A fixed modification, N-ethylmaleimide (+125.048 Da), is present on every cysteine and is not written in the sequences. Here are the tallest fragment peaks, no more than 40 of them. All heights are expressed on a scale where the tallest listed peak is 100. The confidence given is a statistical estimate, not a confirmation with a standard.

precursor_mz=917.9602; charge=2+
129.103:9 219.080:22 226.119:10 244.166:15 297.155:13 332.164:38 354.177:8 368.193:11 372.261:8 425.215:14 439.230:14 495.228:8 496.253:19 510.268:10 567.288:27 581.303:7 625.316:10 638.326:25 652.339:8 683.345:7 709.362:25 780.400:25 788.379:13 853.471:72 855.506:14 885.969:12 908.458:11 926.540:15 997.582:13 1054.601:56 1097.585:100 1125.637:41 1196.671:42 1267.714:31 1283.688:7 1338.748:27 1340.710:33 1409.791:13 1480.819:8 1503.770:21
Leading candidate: M[Oxidation]ALYGSVPVIYGHGAQR (prob. 90%)
Elemental formula: C82H127N23O23S
Share of listed intensity explained: 31%
Cleavages seen: 7 of 16
Protein: Glucosidase II subunit alpha (GCS2alpha, Q7KMM4)
Location: 273-289
Stretches of unproven order: M1-A2, S6-V7, P8-I10, G12-R17
Fragment annotation: y6 625.316, y7 788.379, y10 1097.585, y12 1283.688, y13 1340.710, y14 1503.770, b2 219.080, b3 332.164, b4 495.228, parent-CH4SO²⁺ 885.969
Probably co-isolated: GAPGAAAAAAAGAAGAAAAAAKPK, charge 2, m/z 917.50; its peaks: b3 226.119, y2 244.166, b5 354.177, y3 372.261, b6 425.215, b7 496.253, b8 567.288, b9 638.326, b10 709.362, b11 780.400, y10 855.506, b13 908.458, y11 926.540, y12 997.582, y13 1054.601, y14 1125.637, y15 1196.671, y16 1267.714, y17 1338.748, y18 1409.791, y19 1480.819

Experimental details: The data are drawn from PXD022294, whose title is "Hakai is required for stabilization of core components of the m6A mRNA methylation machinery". Sampled organism(s): Drosophila melanogaster. Sample details: strain: S2R+; material: cells; genotype: control knockdown (lacZ dsRNA). Digestion: trypsin. The fragmentation method was HCD, and the measurements were made on Q Exactive Plus.